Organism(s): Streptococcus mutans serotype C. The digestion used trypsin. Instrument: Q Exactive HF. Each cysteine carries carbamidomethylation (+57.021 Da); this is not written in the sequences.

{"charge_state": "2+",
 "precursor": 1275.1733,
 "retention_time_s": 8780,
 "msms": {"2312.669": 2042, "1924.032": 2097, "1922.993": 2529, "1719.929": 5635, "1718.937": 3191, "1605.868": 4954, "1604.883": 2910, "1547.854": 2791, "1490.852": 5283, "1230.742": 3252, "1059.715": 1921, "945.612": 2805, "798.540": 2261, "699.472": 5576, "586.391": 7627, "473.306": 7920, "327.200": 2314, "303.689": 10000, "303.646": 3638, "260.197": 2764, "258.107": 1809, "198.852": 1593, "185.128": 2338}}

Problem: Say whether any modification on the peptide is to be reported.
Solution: No modification to report.

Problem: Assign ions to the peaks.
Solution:
m/z 185.128: b2
m/z 258.107: int GEA
m/z 260.197: y2
m/z 327.200: int INV
m/z 473.306: y4
m/z 586.391: y5
m/z 699.472: y6
m/z 798.540: y7
m/z 945.612: y8
m/z 1230.742: y11
m/z 1490.852: y13
m/z 1604.883: y15
m/z 1718.937: y16
m/z 1719.929: y16 isotope

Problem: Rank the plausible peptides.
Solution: {"LAGQGEAGFNGGPYGDLFVIINVLK": "99%"}

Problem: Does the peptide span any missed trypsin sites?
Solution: No missed sites.

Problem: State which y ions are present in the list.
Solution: y2, y4, y5, y6, y7, y8, y11, y13, y15 and y16.

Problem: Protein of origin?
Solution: Chaperone protein DnaJ (dnaJ, Q8DWH2), residues 234 to 258.